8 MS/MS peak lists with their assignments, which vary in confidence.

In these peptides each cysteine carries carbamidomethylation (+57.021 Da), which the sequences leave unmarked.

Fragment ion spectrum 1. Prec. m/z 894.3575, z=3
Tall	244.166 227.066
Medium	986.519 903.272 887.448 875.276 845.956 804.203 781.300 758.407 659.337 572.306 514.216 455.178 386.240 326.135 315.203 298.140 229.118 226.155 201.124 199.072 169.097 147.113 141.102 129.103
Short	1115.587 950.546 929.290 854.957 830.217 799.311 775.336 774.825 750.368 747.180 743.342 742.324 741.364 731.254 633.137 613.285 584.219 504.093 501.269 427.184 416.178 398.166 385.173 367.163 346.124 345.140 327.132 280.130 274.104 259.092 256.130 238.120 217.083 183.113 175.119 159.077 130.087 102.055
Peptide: no reliable match

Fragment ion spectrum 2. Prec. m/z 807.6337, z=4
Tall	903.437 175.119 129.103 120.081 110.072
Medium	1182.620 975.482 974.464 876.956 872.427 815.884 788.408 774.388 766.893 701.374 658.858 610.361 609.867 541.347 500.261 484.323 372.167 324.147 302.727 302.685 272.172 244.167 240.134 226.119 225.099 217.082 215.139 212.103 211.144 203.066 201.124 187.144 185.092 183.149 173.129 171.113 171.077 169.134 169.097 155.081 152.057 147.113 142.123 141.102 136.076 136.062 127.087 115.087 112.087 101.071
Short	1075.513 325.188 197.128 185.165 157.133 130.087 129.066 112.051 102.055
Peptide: unidentified

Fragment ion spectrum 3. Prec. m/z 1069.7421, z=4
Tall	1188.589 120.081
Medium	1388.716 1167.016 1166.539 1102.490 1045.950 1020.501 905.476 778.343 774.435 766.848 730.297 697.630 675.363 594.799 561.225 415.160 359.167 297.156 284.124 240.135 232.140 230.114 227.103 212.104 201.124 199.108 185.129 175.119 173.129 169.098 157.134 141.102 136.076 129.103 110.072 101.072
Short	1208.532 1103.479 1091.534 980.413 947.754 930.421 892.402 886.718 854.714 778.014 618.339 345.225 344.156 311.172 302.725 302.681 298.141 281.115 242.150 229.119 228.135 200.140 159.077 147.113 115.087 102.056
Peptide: no confident match

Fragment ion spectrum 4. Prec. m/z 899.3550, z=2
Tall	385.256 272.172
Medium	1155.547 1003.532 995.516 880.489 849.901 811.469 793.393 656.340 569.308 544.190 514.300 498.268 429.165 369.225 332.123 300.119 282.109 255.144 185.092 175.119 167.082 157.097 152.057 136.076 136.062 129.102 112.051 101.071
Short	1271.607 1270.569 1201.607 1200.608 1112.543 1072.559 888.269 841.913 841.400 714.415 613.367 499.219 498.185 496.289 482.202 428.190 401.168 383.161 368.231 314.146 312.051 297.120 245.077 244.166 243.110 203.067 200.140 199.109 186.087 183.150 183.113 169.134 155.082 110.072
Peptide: unidentified

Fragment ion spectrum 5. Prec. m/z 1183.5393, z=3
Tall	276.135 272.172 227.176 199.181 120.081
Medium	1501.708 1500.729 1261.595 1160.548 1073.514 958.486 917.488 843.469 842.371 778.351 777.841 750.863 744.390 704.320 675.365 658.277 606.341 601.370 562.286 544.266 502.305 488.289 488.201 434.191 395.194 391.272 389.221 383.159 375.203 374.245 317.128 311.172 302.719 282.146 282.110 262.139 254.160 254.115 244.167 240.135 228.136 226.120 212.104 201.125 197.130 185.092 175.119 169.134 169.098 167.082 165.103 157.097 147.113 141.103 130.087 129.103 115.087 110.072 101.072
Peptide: no reliable match

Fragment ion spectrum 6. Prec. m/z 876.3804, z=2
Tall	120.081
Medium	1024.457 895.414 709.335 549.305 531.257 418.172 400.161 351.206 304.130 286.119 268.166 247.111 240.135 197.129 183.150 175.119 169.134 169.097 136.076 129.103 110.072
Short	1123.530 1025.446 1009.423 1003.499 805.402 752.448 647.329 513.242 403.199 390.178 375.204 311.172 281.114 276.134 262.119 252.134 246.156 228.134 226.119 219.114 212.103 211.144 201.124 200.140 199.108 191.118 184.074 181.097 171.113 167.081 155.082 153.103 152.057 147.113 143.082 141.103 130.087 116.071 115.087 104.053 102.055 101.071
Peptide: S[Phospho]SFNLVEWCPTGFK
How sure: likely, 65%
Not ruled out: SS[Phospho]FNLVEWCPTGFK (unlikely, 35%)
Peak identities for the leading candidate:
| m/z | ion |
|---|---|
| 102.055 | Imm-E |
| 120.081 | Imm-F |
| 129.103 | y1-18 |
| 130.087 | y1-17 |
| 147.113 | y1 |
| 304.130 | b3-98 |
| 351.206 | y3 |
| 375.204 | FNL internal |
| 403.199 | PTGF internal |
| 418.172 | b4-98 |
| 531.257 | b5-98 |
| 549.305 | y5 |
| 709.335 | y6 |
| 895.414 | y7 |
| 1024.457 | y8 |
| 1025.446 | y8 13C |
| 1123.530 | y9 |

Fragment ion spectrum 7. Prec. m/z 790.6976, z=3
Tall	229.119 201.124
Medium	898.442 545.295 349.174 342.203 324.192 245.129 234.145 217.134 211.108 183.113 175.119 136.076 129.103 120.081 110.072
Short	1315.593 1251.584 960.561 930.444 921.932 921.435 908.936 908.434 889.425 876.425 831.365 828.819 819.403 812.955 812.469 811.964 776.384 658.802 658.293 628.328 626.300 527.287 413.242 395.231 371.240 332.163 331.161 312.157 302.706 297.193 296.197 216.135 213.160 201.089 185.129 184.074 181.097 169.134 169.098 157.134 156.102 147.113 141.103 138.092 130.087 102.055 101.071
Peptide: unassigned

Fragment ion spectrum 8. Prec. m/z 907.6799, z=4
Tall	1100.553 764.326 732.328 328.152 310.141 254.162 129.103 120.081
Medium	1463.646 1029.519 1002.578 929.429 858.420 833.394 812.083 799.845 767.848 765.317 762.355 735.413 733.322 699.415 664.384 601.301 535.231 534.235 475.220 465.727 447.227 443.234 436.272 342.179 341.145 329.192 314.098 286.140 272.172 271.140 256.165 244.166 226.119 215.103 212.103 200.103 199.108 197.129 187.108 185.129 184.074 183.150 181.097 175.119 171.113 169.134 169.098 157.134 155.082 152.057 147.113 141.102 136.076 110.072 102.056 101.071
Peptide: unidentified

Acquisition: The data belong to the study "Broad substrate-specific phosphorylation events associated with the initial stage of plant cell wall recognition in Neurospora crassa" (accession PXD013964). Material from Neurospora crassa was analysed. Acquisition instrument: Q Exactive.